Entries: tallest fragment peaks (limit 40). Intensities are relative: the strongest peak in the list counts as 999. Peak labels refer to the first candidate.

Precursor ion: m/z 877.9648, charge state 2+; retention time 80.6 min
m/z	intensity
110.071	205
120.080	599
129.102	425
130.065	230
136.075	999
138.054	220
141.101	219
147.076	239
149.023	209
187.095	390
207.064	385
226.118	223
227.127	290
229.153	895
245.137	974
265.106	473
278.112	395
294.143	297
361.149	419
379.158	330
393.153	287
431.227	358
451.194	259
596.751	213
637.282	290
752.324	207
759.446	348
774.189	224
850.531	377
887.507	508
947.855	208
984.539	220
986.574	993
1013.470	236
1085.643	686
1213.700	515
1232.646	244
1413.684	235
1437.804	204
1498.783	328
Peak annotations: 229.153 y2 +PL, 759.446 y6, 887.507 y7 +Q, 986.574 y8 +V, 1085.643 y9 +V, 1213.700 y10 +Q, 278.112 b2 +YN, 379.158 b3 +T, 1413.684 b11, 361.149 b3-H2O, 752.324 b6-NH3, 120.080 imm(F), 136.075 imm(Y)
Sequence: YNTYQVVQFNRLPL
Match probability: 0.99
Lower-ranked matches: none found
Formula: C82H123N21O22 | Mass error: -0.1 ppm | Bond coverage: 9 of 13 | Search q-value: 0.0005 | Protein match: Ragulator complex protein LAMTOR3 (LAMTOR3, Q9UHA4) | Protein positions: 75-88 | Taxon: Homo sapiens | Measured neutral mass: 1753.915 Da

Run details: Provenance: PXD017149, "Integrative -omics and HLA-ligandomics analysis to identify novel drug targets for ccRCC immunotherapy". The sample under study is from Homo sapiens. HLA class I (W6/32) and class II (Tü39, L243) peptide complexes immunoaffinity purified from tissue; peptides analysed by reversed-phase nanoLC-MS/MS on LTQ Orbitrap, five technical replicates per sample; Proteome Discoverer search, unspecific cleavage, 5% FDR. Sample details: material: tumor tissue; clinical group: clear cell renal cell carcinoma; extract: HLA class II peptides (Tü39 and L243 immunoprecipitation). These peptides were analyzed without prior protease digestion. Fragment spectra were generated by HCD and measured on LTQ Orbitrap.